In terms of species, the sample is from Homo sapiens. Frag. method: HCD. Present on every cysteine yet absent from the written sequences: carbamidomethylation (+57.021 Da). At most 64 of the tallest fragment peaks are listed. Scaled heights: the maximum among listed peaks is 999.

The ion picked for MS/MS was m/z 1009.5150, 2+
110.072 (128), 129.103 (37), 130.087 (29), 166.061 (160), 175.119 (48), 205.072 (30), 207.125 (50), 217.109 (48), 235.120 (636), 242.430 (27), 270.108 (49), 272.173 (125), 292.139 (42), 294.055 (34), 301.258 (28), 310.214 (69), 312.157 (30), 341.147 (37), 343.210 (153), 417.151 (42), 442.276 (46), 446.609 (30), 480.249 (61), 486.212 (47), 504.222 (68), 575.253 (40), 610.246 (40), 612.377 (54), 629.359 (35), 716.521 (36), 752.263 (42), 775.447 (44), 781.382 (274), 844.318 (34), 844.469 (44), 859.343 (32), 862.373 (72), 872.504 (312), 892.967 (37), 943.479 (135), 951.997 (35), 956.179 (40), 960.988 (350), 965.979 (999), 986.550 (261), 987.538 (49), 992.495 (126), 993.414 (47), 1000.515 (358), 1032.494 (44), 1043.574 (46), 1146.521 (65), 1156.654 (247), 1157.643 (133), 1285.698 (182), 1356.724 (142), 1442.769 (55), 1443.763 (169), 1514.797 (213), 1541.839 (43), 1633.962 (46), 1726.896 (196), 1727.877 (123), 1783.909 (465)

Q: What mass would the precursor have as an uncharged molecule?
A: 2017.015 Da, found by subtracting 1.00728 from the m/z and multiplying the difference by 2.

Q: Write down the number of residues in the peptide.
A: Number of residues: 20.

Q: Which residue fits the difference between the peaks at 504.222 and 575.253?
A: Spacing 71.031 -> alanine (A), residue mass 71.037.

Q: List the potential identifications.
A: PHGPDASAEGLNPYGLVAPR
Certainty: 0.99
Other contenders: n/a

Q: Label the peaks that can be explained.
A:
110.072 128 imm(H)
129.103 37 ?
130.087 29 ?
166.061 160 ?
175.119 48 y_1
205.072 30 ?
207.125 50 a_2
217.109 48 b_2-H2O
235.120 636 b_2
242.430 27 ?
270.108 49 int. GPD
272.173 125 y_2
292.139 42 b_3
294.055 34 ?
301.258 28 ?
310.214 69 ?
312.157 30 ?
341.147 37 int. GPDA
343.210 153 y_3
417.151 42 ?
442.276 46 y_4
446.609 30 ?
480.249 61 ?
486.212 47 b_5-H2O
504.222 68 b_5
575.253 40 b_6
610.246 40 ?
612.377 54 y_6
629.359 35 ?
716.521 36 ?
752.263 42 ?
775.447 44 y_7
781.382 274 ?
844.318 34 ?
844.469 44 ?
859.343 32 ?
862.373 72 b_9
872.504 312 y_8
892.967 37 ?
943.479 135 ?
951.997 35 ?
956.179 40 ?
960.988 350 y_19^2
965.979 999 ?
986.550 261 y_9
987.538 49 ?
992.495 126 ?
993.414 47 ?
1000.515 358 prec-H2O^2
1032.494 44 b_11
1043.574 46 ?
1146.521 65 b_12
1156.654 247 y_11
1157.643 133 ?
1285.698 182 y_12
1356.724 142 y_13
1442.769 55 ?
1443.763 169 y_14
1514.797 213 y_15
1541.839 43 ?
1633.962 46 ?
1726.896 196 y_17
1727.877 123 ?
1783.909 465 y_18

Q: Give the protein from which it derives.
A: Fermitin family homolog 3 (FERMT3, Q86UX7), residues 491 to 510.

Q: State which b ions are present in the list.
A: b2, b3, b5, b6, b9, b11 and b12.

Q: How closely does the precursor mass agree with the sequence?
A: Using the theoretical m/z of 1009.5081, one obtains an error of +6.8 ppm.

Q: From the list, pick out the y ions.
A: y1, y2, y3, y4, y6, y7, y8, y9, y11, y12, y13, y14, y15, y17, y18 and y19.